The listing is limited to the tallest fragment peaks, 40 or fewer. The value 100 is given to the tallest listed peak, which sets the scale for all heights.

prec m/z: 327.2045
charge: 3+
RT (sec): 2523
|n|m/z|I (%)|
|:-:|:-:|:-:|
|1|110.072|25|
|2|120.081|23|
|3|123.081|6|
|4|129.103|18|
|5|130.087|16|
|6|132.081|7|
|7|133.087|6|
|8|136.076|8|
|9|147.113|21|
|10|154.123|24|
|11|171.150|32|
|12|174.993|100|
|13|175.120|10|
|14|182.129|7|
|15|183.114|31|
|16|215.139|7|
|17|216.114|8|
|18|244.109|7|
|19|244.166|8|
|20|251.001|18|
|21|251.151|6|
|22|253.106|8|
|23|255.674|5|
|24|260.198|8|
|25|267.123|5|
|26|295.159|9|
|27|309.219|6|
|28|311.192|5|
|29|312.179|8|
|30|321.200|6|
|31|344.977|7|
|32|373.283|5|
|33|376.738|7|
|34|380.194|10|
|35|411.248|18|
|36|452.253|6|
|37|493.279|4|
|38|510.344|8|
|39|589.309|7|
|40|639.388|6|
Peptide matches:
1. QVLEHLLK [confident]
Modified residues: none
Monoisotopic mass: 978.5862 Da
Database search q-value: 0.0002
Taxon: Homo sapiens
Order taken from the database: Q1-V2
Interpreted peaks:
110.072,imm(H)
129.103,y(1)-H2O
130.087,y(1)-NH3
147.113,y(1)
255.674,y(4) 2+
260.198,y(2)
295.159,b(5)-H2O 2+
311.192,y(5)-H2O 2+
321.200,prec-H2O 3+
373.283,y(3)
376.738,y(6) 2+
380.194,int LEH
452.253,b(4)-H2O
493.279,int LEHL
510.344,y(4)
589.309,b(5)-H2O
639.388,y(5)

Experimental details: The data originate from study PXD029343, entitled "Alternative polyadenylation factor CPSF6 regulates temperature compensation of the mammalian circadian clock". Material from Homo sapiens was analysed. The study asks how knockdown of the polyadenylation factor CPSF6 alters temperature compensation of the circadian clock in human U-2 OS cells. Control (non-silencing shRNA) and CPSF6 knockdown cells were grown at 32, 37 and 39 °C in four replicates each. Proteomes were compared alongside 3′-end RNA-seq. Proteins were digested with trypsin. Run on Q Exactive HF, fragmented with HCD.